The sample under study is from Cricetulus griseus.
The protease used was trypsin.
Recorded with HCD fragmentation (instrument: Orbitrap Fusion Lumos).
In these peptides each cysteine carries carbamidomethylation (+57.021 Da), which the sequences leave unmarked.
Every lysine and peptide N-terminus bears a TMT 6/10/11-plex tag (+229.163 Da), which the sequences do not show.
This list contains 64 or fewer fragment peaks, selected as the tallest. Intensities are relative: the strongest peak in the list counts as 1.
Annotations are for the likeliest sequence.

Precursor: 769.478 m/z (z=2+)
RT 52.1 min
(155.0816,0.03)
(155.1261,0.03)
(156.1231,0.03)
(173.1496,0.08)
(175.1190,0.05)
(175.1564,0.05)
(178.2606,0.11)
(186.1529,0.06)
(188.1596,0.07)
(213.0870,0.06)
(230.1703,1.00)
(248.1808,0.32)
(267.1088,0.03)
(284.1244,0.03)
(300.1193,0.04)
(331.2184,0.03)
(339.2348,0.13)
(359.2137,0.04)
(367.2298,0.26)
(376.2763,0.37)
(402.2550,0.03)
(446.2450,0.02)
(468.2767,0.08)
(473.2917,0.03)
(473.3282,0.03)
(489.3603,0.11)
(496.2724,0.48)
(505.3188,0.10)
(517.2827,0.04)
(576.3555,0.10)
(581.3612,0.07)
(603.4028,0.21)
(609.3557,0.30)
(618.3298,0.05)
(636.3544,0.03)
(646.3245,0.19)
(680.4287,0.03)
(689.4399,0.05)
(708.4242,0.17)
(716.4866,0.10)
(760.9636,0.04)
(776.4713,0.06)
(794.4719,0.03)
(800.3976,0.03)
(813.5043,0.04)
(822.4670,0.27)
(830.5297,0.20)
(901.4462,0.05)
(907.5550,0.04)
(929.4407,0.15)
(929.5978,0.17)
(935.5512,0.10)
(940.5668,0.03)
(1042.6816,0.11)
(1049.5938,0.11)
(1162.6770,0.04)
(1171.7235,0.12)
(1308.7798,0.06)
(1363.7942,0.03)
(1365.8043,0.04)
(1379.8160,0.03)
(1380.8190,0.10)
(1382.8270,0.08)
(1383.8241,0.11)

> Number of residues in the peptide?
Number of residues: 9.

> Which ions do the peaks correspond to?
376.2763 -> y1 +K, 489.3603 -> y2 +L, 603.4028 -> y3 +N, 716.4866 -> y4 +I, 830.5297 -> y5 +N, 929.5978 -> y6 +V, 1042.6816 -> y7 +I, 1171.7235 -> y8 +E, 367.2298 -> b1 +H, 496.2724 -> b2 +E, 609.3557 -> b3 +I, 708.4242 -> b4 +V, 822.4670 -> b5 +N, 935.5512 -> b6 +I, 468.2767 -> b6++, 1049.5938 -> b7 +N, 1162.6770 -> b8 +L, 813.5043 -> y5-NH3, 339.2348 -> a1, 581.3612 -> a3, 680.4287 -> a4, 794.4719 -> a5, 907.5550 -> a6, 760.9636 -> precursor-NH3++, 230.1703 -> cleaved tag

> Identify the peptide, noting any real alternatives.
HEIVNINLK
Estimated confidence: firm, 99%
Likely also present: ESAEPGEPDSSTLSLAEK/3 at m/z 769.07, with 446.2450 -> b2, 505.3188 -> y2, 517.2827 -> b3, 576.3555 -> y3, 646.3245 -> b4, 689.4399 -> y4, 776.4713 -> y5, 800.3976 -> b6, 929.4407 -> b7